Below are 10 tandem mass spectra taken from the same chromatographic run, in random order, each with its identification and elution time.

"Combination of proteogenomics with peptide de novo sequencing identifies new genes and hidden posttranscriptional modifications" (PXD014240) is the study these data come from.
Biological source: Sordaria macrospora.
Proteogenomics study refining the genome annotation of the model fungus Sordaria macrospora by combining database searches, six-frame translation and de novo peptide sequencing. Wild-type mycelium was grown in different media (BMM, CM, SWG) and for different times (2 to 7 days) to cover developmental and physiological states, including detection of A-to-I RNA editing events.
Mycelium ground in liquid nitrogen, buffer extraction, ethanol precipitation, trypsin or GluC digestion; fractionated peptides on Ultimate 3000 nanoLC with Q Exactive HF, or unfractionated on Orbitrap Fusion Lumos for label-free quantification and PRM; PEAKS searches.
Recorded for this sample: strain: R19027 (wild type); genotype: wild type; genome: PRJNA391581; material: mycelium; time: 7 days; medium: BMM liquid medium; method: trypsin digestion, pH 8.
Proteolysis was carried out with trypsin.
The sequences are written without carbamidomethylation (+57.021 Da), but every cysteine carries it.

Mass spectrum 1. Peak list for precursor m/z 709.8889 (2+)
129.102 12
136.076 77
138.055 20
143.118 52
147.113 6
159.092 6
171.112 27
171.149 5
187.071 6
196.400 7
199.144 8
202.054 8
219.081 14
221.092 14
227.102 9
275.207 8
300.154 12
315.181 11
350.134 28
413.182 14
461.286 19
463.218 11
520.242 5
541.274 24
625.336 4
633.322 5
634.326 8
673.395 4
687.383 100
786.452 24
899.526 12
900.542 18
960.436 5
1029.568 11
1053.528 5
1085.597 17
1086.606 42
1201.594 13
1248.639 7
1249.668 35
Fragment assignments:
y1 +K 147.113
y2 +K 275.207
y3 +W 461.286
y5 +PE 687.383
y6 +V 786.452
y7 +L 899.526
y9 +GE 1085.597
b2 +AV 171.112
b5 +YGE 520.242
b6 +L 633.322
y1-H2O 129.102
a2 143.118
int GE 187.071
int YG 221.092
int PE 227.102
int GEL 300.154
int WK 315.181
int YGE 350.134
int PEW 413.182
int YGEL 463.218
int PEWK 541.274
immonium Y 136.076
immonium W 159.092
Putative peptide: AVYGELVPEWKK 0.99
Retention time: 45.4 min

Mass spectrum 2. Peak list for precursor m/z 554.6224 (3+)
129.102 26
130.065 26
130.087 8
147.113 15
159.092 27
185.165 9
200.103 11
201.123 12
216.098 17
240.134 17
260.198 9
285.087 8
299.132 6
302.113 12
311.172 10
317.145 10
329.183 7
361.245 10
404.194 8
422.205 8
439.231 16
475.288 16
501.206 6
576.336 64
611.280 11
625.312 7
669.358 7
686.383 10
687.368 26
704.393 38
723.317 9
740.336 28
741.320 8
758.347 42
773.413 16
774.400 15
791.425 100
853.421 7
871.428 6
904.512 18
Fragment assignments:
y1 +K 147.113
y2 +I 260.198
y3 +T 361.245
y4 +N 475.288
y5 +T 576.336
y6 +Q 704.393
y7 +S 791.425
y8 +L 904.512
b3 +EKA 329.183
b6 +QWD 758.347
b7 +L 871.428
y1-H2O 129.102
y1-NH3 130.087
y6-H2O 686.383
y6-NH3 687.368
y7-H2O 773.413
y7-NH3 774.400
b2-H2O 240.134
b3-H2O 311.172
b4-H2O 439.231
b5-H2O 625.312
b6-H2O 740.336
b6-NH3 741.320
b7-H2O 853.421
int AQ 200.103
int LS 201.123
int SQ 216.098
int WD 302.113
int SQT 317.145
int AQWD 501.206
immonium W 159.092
Putative peptide: EKAQWDLSQTNTIK 0.99
Retention time: 32.9 min

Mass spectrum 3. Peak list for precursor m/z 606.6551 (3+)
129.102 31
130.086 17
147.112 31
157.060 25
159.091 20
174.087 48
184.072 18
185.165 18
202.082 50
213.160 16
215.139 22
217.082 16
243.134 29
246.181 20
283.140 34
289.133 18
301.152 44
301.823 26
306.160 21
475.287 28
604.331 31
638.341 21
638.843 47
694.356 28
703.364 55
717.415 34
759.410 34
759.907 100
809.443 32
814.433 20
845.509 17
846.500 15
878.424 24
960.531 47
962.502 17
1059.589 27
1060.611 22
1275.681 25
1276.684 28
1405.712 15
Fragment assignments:
y1 +K 147.112
y2 +V 246.181
y4 +TQ 475.287
y5 +E 604.331
y6 +L 717.415
y7 +K 845.509
y8 +D 960.531
y9 +V 1059.589
y11 +SE 1275.681
y11++ 638.341
y13++ +LE 759.410
b2 +NS 202.082
b3 +V 301.152
y1-H2O 129.102
y1-NH3 130.086
y12-NH3++ 694.356
b2-H2O 184.072
b3-H2O 283.140
a2 174.087
int VL-CO 185.165
int VL 213.160
int LE-CO 215.139
int ES 217.082
int LE 243.134
y11 isotope 1276.684
Putative peptide: NSVLESEVDKLETQVK 0.99
Retention time: 55.3 min

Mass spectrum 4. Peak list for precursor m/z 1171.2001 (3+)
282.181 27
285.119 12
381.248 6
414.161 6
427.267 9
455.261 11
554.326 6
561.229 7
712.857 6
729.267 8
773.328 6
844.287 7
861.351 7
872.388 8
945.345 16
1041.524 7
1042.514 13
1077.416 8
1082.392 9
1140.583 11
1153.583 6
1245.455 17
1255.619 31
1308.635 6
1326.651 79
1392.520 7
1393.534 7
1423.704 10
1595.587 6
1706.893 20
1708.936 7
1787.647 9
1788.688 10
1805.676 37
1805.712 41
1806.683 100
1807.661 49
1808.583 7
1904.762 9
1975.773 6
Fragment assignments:
y2 +HE 285.119
y3 +E 414.161
y6 +AED 729.267
y7 +D 844.287
y8 +T 945.345
y9 +H 1082.392
y10 +Y 1245.455
y15 1805.676
y16 +V 1904.762
y17 +A 1975.773
b6 455.261
b7 +V 554.326
b11 1041.524
b12 +V 1140.583
b13 +D 1255.619
b14 +A 1326.651
b15 +P 1423.704
b18 +IAV 1706.893
y15-H2O 1787.647
y15-NH3 1788.688
b14-H2O 1308.635
a6 427.267
int API 282.181
int PIAV 381.248
int PNSFD 561.229
Putative peptide: GGVAGLVDKDEVDAPIAVPNSFDYHTDAEDEHE 0.99
Retention time: 66.2 min

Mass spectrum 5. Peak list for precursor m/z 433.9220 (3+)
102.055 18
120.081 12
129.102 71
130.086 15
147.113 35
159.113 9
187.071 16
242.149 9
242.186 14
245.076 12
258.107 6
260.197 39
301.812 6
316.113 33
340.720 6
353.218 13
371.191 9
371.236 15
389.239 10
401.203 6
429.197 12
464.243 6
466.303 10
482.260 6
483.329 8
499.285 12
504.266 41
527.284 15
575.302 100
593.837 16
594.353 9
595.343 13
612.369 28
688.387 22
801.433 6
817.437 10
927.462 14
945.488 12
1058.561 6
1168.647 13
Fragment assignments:
y1 +K 147.113
y2 +I 260.197
y6 688.387
y11++ 593.837
b5 499.285
b6 +L 612.369
b9++ +EDA 464.243
y1-H2O 129.102
y1-NH3 130.086
y2-H2O 242.186
y11-H2O 1168.647
b5-NH3 482.260
b6-H2O 594.353
b6-NH3 595.343
int EDA 316.113
int LEDA 429.197
immonium E 102.055
Putative peptide: IAEKGLEDALIK 0.99
Retention time: 46.6 min

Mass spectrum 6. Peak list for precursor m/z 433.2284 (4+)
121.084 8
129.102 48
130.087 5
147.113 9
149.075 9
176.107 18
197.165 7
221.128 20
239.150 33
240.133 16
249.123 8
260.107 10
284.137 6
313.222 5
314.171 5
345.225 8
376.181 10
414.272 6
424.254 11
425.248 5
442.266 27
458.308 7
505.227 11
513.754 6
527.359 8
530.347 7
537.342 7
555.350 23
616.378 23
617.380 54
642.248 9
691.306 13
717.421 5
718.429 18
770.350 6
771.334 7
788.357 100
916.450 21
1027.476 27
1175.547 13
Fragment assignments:
y1 +K 147.113
y3 +ND 376.181
y4 +E 505.227
y5 +W 691.306
y6 +P 788.357
y7 +K 916.450
y9 +MQ 1175.547
b3 +KLA 313.222
b4 +E 442.266
b5 +I 555.350
y1-H2O 129.102
y1-NH3 130.087
y6-H2O 770.350
y6-NH3 771.334
y8-NH3 1027.476
y8-H2O++ 513.754
b4-H2O 424.254
b4-NH3 425.248
b5-H2O 537.342
a4 414.272
a5 527.359
int MQ 260.107
int PW 284.137
int LAE 314.171
int PWEND 642.248
Putative peptide: KLAEIMQKPWENDK 0.99
Retention time: 31.9 min

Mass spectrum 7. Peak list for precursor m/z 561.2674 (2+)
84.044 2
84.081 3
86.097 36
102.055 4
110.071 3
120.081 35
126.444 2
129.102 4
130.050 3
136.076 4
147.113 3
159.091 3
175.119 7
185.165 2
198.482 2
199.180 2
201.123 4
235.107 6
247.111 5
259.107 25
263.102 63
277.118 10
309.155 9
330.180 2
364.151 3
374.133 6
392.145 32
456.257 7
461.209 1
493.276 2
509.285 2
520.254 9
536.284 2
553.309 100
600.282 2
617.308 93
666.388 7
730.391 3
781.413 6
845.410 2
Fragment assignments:
y1 +R 175.119
y4 +PTM[+15.9949] 520.254
y5 +P 617.308
y5++ 309.155
y6 +I 730.391
y7 +D 845.410
b1 +[+42.0106]-S 130.050
b2 +F 277.118
b3 +D 392.145
y4-CH4SO 456.257
y5-CH4SO 553.309
y5-NH3 600.282
y6-CH4SO 666.388
b2-H2O 259.107
b3-H2O 374.133
a1 102.055
a3 364.151
int FD-CO 235.107
int FD 263.102
immonium L/I 86.097
immonium F 120.081
Putative peptide: [+42.0106]-SFDIPPTM[+15.9949]R 0.99
Retention time: 60.8 min

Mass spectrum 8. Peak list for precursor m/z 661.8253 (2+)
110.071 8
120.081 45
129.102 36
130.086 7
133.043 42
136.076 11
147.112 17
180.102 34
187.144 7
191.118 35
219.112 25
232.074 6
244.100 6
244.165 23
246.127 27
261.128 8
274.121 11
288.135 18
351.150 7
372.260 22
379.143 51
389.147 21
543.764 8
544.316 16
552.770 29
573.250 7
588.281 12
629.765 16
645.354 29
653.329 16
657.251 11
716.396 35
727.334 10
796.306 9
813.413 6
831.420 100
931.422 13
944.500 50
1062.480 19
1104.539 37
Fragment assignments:
y1 +K 147.112
y2 +P 244.165
y3 +K 372.260
y6 +TGD 645.354
y7 +A 716.396
y8 +D 831.420
y9 +L 944.500
y10 +C 1104.539
y10++ 552.770
b2 +FA 219.112
b3 +C 379.143
y1-H2O 129.102
y1-NH3 130.086
y8-H2O 813.413
y10-H2O++ 543.764
a2 191.118
a3 351.150
int AC 232.074
int CL-CO 246.127
int CL 274.121
int CLD 389.147
immonium F 120.081
immonium C(cam) 133.043
Putative peptide: FACLDATGDKPK 0.99
Retention time: 19.7 min

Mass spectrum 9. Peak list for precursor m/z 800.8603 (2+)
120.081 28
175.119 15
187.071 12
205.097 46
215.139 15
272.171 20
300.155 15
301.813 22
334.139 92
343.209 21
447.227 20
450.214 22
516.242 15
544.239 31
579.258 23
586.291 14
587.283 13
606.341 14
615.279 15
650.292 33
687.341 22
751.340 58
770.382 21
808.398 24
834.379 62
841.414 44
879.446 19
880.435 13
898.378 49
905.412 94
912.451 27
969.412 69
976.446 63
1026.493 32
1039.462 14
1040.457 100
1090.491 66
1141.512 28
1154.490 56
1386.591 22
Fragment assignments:
y1 +R 175.119
y3 +M[+15.9949]Q 450.214
y4 +E 579.258
y5 +A 650.292
y6 +T 751.340
y7 +M[+15.9949] 898.378
y8 +A 969.412
y9 +A 1040.457
y10 +N 1154.490
b2 +FG 205.097
b3 +E 334.139
b4 +L 447.227
y5-CH4SO 586.291
y6-CH4SO 687.341
y7-CH4SO 834.379
y8-CH4SO 905.412
y9-CH4SO 976.446
y10-CH4SO 1090.491
b5-NH3 544.239
b6-NH3 615.279
int GE 187.071
int GEL 300.155
immonium F 120.081
Putative peptide: FGELNAAM[+15.9949]TAEM[+15.9949]QR 0.99
Retention time: 33.3 min

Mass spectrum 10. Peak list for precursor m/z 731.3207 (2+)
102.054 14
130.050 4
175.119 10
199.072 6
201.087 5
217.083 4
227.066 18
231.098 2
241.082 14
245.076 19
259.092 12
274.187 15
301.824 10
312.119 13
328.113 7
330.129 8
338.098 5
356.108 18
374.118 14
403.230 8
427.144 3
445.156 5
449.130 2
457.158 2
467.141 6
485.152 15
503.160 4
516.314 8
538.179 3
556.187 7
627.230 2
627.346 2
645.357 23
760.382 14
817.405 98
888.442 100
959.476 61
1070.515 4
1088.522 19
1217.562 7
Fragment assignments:
y1 +R 175.119
y2 +V 274.187
y3 +E 403.230
y4 +I 516.314
y5 +E 645.357
y6 +D 760.382
y7 +G 817.405
y8 +A 888.442
y9 +A 959.476
y10 +E 1088.522
y11 +E 1217.562
b2 +ED 245.076
b3 +E 374.118
b4 +E 503.160
y5-H2O 627.346
y10-H2O 1070.515
b2-H2O 227.066
b3-H2O 356.108
b4-H2O 485.152
b5-H2O 556.187
b6-H2O 627.230
a1 102.054
a2 217.083
int EA 201.087
int EE-CO 231.098
int EE-H2O 241.082
int EE 259.092
int EEA-H2O 312.119
int EEA 330.129
int DEEA 445.156
Putative peptide: EDEEAAGDEIEVR 0.99
Retention time: 28.7 min